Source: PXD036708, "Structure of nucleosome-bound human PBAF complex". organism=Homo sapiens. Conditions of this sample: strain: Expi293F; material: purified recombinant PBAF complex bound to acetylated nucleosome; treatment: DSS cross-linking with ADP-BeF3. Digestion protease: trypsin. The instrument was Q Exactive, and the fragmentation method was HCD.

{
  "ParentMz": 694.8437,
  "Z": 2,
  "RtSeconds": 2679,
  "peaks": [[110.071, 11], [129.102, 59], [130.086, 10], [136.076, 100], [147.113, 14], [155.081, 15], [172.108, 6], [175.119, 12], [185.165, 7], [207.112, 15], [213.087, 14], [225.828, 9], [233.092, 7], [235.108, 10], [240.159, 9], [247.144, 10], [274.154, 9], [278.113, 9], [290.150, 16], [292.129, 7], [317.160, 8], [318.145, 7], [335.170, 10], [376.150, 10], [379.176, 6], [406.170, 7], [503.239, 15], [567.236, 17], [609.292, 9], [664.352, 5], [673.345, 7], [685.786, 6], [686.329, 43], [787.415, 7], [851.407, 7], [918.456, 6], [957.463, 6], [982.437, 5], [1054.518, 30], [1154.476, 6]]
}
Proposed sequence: K(carb)YPDYYQQIK, probability 20%; alternatively (carb)-KYPDYYQQIK, probability 20%; alternatively none of these, probability 60%
Observed mass: 1387.673 Da
Explained peaks (first sequence):
136.076 → immonium Y
129.102 → y1-H2O
686.329 → prec-NH3^2
1054.518 → y8
147.113 → y1
213.087 → internal PD
130.086 → y1-NH3
335.170 → b2
376.150 → internal YPD
609.292 → y9^2
317.160 → b2-H2O
318.145 → b2-NH3
292.129 → internal YQ
957.463 → y7